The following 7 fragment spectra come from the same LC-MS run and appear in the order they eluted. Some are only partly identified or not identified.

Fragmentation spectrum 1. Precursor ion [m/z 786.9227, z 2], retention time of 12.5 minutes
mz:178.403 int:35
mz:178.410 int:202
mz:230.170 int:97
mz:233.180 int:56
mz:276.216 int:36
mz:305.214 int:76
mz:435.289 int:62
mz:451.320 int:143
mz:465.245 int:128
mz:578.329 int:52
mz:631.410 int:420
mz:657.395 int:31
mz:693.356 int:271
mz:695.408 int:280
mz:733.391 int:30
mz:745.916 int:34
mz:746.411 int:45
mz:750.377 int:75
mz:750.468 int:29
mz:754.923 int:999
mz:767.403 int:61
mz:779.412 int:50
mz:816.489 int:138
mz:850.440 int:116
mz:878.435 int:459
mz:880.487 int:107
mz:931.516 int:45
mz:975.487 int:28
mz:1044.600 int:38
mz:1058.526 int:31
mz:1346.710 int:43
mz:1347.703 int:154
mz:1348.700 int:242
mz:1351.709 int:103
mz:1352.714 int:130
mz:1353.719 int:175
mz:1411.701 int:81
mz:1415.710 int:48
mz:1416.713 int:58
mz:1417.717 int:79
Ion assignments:
ion	m/z
p-64^2+	754.92
b5	878.44
y3-64	631.41
y3	695.41
b3	693.36
y1	451.32
y5-64	816.49
b1	465.25
a5	850.44
y5	880.49
cleaved tag	305.21
b4	750.38
b2	578.33
y6-64	931.52
y7-64	1044.60
b7-64	1058.53
b6	975.49
Top hit: [TMTpro]-C[Carbamidomethyl]LDGQPM[Oxidation]K[TMTpro] (99%)
Calculated monoisotopic mass: 1571.8297 Da; Precursor error: +0.7 ppm; Share of listed intensity explained: 64%; Bonds covered: 7 of 7

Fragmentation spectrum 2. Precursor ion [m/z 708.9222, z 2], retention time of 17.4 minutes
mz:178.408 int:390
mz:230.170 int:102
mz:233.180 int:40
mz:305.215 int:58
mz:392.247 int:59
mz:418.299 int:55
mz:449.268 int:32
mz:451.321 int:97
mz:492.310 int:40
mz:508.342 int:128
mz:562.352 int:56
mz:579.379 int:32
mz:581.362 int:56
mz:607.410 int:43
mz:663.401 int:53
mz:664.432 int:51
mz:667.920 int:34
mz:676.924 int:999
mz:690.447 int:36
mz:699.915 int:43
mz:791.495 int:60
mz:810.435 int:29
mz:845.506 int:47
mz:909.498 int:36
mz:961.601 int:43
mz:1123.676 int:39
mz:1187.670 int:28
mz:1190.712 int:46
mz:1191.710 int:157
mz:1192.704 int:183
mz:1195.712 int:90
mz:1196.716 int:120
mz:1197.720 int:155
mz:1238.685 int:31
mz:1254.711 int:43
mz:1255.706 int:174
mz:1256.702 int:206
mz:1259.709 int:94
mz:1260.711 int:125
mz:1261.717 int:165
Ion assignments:
ion	m/z
p-64^2+	676.92
y2	508.34
y1	451.32
y5-64	791.50
b1	392.25
cleaved tag	305.22
b3	562.35
b4	663.40
b6-64	845.51
p-18^2+	699.92
y7-64	961.60
y3	607.41
y4-64	690.45
b6	909.50
b2	449.27
b5	810.44
Top hit: [TMTpro]-SGLTM[Oxidation]VGK[TMTpro] (90%)
Calculated monoisotopic mass: 1415.8303 Da; Precursor error: -0.3 ppm; Share of listed intensity explained: 43%; Bonds covered: 7 of 7

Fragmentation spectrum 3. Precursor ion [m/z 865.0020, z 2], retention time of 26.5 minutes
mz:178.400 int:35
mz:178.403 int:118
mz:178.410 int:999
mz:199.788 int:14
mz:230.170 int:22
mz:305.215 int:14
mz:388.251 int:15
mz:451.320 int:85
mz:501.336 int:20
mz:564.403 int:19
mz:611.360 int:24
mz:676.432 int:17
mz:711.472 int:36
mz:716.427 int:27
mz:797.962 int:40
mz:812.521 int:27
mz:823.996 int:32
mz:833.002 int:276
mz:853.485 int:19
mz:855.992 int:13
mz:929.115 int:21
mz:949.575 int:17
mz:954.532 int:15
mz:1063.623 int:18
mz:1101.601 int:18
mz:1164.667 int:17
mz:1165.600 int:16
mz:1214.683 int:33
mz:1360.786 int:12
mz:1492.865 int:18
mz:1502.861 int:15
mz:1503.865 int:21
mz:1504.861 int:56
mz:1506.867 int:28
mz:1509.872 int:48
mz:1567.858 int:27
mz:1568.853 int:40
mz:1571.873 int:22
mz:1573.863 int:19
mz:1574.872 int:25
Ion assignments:
ion	m/z
p-64^2+	833.00
y1	451.32
y3	711.47
b8-64	1214.68
y4	812.52
b4-64	716.43
b2-64	501.34
b5-64	853.49
y2	564.40
y6	1063.62
b7-64	1101.60
y7	1164.67
y5	949.58
b7	1165.60
b6-64	954.53
cleaved tag	305.22
p-18^2+	855.99
Top hit: [TMTpro]-M[Oxidation]LTNHTFIK[TMTpro] (90%)
Calculated monoisotopic mass: 1727.9890 Da; Precursor error: +0.3 ppm; Share of listed intensity explained: 29%; Bonds covered: 7 of 8

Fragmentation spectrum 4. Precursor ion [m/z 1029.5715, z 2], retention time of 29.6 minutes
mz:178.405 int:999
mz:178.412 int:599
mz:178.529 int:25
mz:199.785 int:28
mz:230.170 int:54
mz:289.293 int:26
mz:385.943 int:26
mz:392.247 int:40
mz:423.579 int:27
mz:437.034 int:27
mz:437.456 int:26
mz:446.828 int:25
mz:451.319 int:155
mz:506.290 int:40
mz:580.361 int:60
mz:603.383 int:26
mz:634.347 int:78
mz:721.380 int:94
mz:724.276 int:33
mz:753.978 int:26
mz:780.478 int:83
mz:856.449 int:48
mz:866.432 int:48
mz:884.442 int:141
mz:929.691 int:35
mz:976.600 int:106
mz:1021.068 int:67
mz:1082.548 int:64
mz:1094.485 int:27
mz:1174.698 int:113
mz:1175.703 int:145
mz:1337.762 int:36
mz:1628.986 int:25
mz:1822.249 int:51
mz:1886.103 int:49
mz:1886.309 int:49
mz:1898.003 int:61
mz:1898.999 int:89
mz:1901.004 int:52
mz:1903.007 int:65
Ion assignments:
ion	m/z
y1	451.32
y8 isotope	1175.70
b5	884.44
y8	1174.70
y6	976.60
b4	721.38
y4	780.48
b3	634.35
b7	1082.55
y2	580.36
b5-18	866.43
a5	856.45
b1	392.25
b2	506.29
y9	1337.76
Top hit: [TMTpro]-SNQSYPTPVTVEK[TMTpro] (99%)
Calculated monoisotopic mass: 2057.1290 Da; Precursor error: -0.3 ppm; Share of listed intensity explained: 33%; Bonds covered: 9 of 12

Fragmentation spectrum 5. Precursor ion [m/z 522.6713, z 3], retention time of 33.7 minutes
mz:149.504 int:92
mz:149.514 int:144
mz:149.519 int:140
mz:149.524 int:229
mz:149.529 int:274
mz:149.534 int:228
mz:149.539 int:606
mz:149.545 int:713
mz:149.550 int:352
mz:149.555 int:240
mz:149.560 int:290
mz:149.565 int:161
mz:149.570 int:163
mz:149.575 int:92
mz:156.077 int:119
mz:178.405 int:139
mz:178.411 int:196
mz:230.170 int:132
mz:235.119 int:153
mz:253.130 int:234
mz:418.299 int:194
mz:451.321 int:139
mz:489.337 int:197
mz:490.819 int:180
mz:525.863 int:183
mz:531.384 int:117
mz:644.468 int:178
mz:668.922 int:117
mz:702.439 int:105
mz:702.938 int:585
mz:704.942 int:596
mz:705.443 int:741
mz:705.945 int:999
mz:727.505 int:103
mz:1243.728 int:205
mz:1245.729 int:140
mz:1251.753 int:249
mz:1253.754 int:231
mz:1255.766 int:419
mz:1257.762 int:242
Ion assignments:
ion	m/z
b1	418.30
b4^2+	525.86
Top hit: [TMTpro]-LSLK[TMTpro]LNGGR (60%) / [TMTpro]-LLSK[TMTpro]PPFR (25%)
More than one peptide fits the precursor and some of the fragments.

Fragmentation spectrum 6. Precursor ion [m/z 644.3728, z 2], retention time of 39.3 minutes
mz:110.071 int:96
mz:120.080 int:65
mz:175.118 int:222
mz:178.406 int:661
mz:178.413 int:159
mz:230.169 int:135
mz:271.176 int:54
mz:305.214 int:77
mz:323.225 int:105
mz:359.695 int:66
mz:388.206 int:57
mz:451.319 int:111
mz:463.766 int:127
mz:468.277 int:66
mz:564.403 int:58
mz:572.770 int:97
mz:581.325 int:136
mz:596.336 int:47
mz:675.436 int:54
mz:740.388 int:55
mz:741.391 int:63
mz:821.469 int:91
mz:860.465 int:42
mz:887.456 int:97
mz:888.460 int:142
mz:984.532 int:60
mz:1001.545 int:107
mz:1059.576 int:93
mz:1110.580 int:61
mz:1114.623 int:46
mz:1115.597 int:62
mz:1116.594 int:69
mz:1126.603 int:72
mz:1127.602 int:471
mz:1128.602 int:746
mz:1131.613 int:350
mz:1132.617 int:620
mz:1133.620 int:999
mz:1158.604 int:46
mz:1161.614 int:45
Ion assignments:
ion	m/z
y1	175.12
b5	887.46
cleaved tag	305.21
b1	468.28
F immonium	120.08
b4	740.39
y2-17	271.18
b2	596.34
Top hit: [TMTpro]-YQGSFILR (90%)
Calculated monoisotopic mass: 1286.7308 Da; Precursor error: +0.2 ppm; Share of listed intensity explained: 10%; Bonds covered: 5 of 7

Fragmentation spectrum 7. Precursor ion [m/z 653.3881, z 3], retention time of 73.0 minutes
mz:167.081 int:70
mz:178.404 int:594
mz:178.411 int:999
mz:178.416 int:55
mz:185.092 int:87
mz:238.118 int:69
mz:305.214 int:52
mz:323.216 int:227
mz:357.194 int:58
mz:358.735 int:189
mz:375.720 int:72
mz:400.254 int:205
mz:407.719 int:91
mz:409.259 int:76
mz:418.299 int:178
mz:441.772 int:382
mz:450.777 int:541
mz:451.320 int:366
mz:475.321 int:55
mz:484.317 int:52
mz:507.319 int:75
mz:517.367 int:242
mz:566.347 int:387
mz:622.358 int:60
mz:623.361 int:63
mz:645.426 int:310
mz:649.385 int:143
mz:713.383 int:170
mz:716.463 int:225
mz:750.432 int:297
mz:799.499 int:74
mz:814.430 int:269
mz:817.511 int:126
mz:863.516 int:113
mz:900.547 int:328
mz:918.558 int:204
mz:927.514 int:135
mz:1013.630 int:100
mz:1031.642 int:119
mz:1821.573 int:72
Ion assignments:
ion	m/z
y2	566.35
y1	451.32
b6-18	900.55
b3	645.43
y4-64	750.43
y4	814.43
b2	517.37
b4	716.46
b6	918.56
b1	418.30
y3	713.38
y3-64	649.39
y5	927.51
b5	817.51
b7	1031.64
y5-64	863.52
b7-18	1013.63
y4^2+	407.72
b5-18	799.50
y4-64^2+	375.72
y3^2+	357.19
cleaved tag	305.21
Top hit: [TMTpro]-IVQATTLLTM[Oxidation]DK[TMTpro] (99%)
Calculated monoisotopic mass: 1957.1415 Da; Precursor error: +0.5 ppm; Share of listed intensity explained: 51%; Bonds covered: 11 of 11

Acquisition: The analysed material came from Homo sapiens. Proteins were cut into peptides with trypsin. Fragment spectra were generated by HCD and measured on Orbitrap Fusion Lumos.